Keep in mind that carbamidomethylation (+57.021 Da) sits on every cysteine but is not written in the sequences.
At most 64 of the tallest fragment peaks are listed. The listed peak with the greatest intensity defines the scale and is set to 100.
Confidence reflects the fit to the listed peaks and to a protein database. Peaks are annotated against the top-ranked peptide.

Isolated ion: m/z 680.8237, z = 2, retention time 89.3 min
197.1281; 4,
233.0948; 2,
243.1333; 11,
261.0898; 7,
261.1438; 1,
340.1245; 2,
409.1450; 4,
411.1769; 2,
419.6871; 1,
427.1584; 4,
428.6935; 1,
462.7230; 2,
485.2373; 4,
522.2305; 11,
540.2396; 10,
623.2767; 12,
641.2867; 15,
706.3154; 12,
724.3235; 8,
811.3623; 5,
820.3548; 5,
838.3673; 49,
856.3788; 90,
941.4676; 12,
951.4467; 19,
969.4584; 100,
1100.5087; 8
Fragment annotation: y2 at 261.1438, b3 at 340.1245, b4 at 427.1584, b5 at 540.2396, b6 at 641.2867, b8 at 856.3788, b8++ at 428.6935, b9 at 969.4584, b9++ at 485.2373, b10 at 1100.5087, y2-H2O at 243.1333, b4-H2O at 409.1450, b5-H2O at 522.2305, b6-H2O at 623.2767, b7-H2O at 724.3235, b8-H2O at 838.3673, b8-H2O++ at 419.6871, b9-H2O at 951.4467, a9 at 941.4676, internal-ME-CO at 233.0948, internal-ME at 261.0898
Candidate peptides:
#1 DSHSLTTNIMEI | 0.99
Modifications: none | Elemental formula: C56H93N15O22S | Calculated mass: 1359.6340 Da | Intensity explained: 93% | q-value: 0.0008 | From protein: Fibrinogen alpha chain (FGA, P02671) | Location: 101-112 | Taxon: Homo sapiens | Neutral mass: 1359.633 Da | Cleavage: one end was not made by the enzyme | Order not shown by the fragments: D1-H3, T7-N8, E11-I12

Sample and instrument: The origin of the sample is Homo sapiens. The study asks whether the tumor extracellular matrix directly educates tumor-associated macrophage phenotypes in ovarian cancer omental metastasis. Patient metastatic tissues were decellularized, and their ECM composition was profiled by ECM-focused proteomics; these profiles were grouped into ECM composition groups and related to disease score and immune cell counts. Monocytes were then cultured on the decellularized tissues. Sample conditions: clinical group: ovarian cancer metastasis; extract: ECM enrichment, urea solubilization, trypsin digest. Proteins were subjected to digestion with trypsin. Run on Q Exactive.